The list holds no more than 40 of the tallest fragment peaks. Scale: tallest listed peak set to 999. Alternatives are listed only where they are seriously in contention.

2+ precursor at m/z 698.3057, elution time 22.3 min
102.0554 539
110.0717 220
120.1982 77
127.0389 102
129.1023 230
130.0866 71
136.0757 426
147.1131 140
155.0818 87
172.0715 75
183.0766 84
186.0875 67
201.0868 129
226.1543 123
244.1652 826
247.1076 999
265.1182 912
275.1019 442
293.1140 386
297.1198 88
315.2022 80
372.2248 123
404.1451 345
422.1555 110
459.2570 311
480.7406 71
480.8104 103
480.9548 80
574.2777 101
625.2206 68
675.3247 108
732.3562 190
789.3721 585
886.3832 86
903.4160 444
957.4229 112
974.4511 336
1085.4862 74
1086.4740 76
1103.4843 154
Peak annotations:
265.1182: a(2)
244.1652: y(2)
789.3721: y(9)
102.0554: a(1)
903.4160: y(10)
275.1019: b(2)-H2O
136.0757: immonium Y
293.1140: b(2)
404.1451: b(3)-H2O
974.4511: y(11)
459.2570: y(5)
129.1023: y(1)-H2O
732.3562: y(8)
1103.4843: y(12)
147.1131: y(1)
201.0868: int. EA
226.1543: y(2)-H2O
372.2248: y(4)
957.4229: y(11)-NH3
422.1555: b(3)
675.3247: y(7)
574.2777: y(6)
886.3832: y(10)-NH3
183.0766: int. EA-H2O
315.2022: y(3)
1086.4740: y(12)-NH3
172.0715: int. NG
1085.4862: y(12)-H2O
130.0866: y(1)-NH3
186.0875: int. AN
Ranked matches:
- EYEANGGTDSGAPK: 99%
Calculated mass: 1394.5950 Da
Source protein: High mobility group protein Z (HmgZ, Q06943)
Location: 70-83
Organism: Drosophila melanogaster
Observed mass: 1394.597 Da
Residues whose order the peaks leave open: E1-Y2

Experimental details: The sample comes from Drosophila melanogaster. Enzymatic digestion was performed using trypsin. Fragmentation: HCD; instrument: Q Exactive.